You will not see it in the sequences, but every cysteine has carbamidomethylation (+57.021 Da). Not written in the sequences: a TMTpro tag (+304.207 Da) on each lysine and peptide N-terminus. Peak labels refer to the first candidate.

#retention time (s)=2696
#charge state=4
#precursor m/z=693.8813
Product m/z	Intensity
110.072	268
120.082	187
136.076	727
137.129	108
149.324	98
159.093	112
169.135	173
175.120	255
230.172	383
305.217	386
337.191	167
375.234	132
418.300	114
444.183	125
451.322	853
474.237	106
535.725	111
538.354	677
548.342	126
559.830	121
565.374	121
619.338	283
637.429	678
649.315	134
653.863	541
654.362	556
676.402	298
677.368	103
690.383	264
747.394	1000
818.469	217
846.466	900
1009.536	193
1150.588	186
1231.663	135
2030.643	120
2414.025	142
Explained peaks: y1+ 451.322, y2+ 538.354, y3+ 637.429, y13++ 818.469, b3+ 619.338, b4+ 690.383, b5+ 747.394, b6+ 846.466, b7+ 1009.536, immonium Y 136.076, tag ion 305.217
Candidate: AQDAGVYQCLASNPVGTVVSK
How sure: 0.90
Lower-ranked matches: n/a
Error: +6.8 ppm
Matched intensity: 56%
Cleavages seen: 9 of 20
Protein: Contactin-2 (Cntn2, Q61330)
Species: Mus musculus

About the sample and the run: Sampled organism(s): Mus musculus. The sample: material: medial prefrontal cortex. Proteins were digested with trypsin. Data acquired on Orbitrap Fusion Lumos.